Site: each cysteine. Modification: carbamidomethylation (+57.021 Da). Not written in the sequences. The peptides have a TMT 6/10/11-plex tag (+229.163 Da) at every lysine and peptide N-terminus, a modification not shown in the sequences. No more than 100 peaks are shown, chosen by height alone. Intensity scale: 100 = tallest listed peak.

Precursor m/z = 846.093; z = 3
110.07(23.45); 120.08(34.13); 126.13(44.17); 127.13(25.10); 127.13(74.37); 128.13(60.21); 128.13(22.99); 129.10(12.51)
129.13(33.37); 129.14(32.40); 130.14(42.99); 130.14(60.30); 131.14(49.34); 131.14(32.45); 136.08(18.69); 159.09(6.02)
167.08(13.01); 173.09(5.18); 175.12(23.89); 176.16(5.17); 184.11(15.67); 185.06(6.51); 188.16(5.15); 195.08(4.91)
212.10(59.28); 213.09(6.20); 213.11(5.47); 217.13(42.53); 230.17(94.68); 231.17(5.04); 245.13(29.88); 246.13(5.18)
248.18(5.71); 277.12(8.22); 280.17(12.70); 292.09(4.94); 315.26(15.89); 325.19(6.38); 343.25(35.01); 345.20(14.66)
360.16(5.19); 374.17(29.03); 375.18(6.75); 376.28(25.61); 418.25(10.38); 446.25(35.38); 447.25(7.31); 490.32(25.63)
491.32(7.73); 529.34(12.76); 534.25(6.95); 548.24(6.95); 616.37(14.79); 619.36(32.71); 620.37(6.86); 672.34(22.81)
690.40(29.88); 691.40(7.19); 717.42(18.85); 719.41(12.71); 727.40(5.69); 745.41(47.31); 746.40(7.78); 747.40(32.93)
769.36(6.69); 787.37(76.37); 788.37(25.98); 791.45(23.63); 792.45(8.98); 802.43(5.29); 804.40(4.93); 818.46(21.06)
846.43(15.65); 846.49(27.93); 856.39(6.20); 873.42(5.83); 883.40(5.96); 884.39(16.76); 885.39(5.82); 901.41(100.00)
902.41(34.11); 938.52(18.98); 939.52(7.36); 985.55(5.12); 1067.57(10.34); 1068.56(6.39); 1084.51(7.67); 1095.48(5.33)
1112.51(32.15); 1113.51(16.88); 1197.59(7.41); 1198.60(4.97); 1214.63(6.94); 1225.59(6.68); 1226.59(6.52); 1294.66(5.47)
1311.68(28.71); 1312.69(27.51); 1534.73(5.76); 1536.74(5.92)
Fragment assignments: 376.28 y1 | 490.32 y2 | 619.36 y3 | 690.40 y4 | 791.45 y5 | 938.52 y6 | 1067.57 y7 | 1214.63 y8 | 1311.68 y9 | 345.20 b1 | 446.25 b2 | 672.34 b4 | 787.37 b5 | 901.41 b6 | 1112.51 b8 | 1225.59 b9 | 1197.59 y8-NH3 | 1294.66 y9-NH3 | 769.36 b5-H2O | 883.40 b6-H2O | 884.39 b6-NH3 | 1095.48 b8-NH3 | 418.25 a2 | 873.42 a6 | 1084.51 a8 | 173.09 internal TA | 184.11 internal NP-CO | 212.10 internal NP | 217.13 internal PF-CO | 245.13 internal PF | 277.12 internal FE | 325.19 internal PNI | 374.17 internal PFE | 120.08 imm. F | 230.17 cleaved tag | 126.13 reporter ion | 127.13 reporter ion | 127.13 reporter ion | 128.13 reporter ion | 128.13 reporter ion | 129.13 reporter ion | 129.14 reporter ion | 130.14 reporter ion | 130.14 reporter ion | 131.14 reporter ion | 131.14 reporter ion | 213.11 internal NP iso1 | 231.17 cleaved tag iso1 | 246.13 internal PF iso1 | 375.18 internal PFE iso1 | 447.25 b2 iso1 | 491.32 y2 iso1 | 620.37 y3 iso1 | 691.40 y4 iso1 | 788.37 b5 iso1 | 792.45 y5 iso1 | 885.39 b6-NH3 iso1 | 902.41 b6 iso1 | 939.52 y6 iso1 | 1068.56 y7 iso1 | 1113.51 b8 iso1 | 1198.60 y8-NH3 iso1 | 1226.59 b9 iso1 | 1312.69 y9 iso1
Likeliest peptide: DTPEDNPNIPFEFTAENK [99%]
Mods: only the fixed ones
Monoisotopic mass: 2535.2535 Da
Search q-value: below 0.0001
Protein match: GH08937p (ND-24, Q7JYN2)
Position in protein: 63-80
Residues whose order the peaks leave open: P3-E4, P7-N8

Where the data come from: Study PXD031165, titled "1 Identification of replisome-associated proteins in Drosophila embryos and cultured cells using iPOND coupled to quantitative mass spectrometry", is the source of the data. The sample comes from Drosophila melanogaster. Experimental condition: extract: iPOND streptavidin pull-down of EdU-labelled nascent chromatin; multiplexed conditions: EdU pulse and thymidine chase replicates. Proteins were proteolysed with trypsin. Dissociation method: HCD.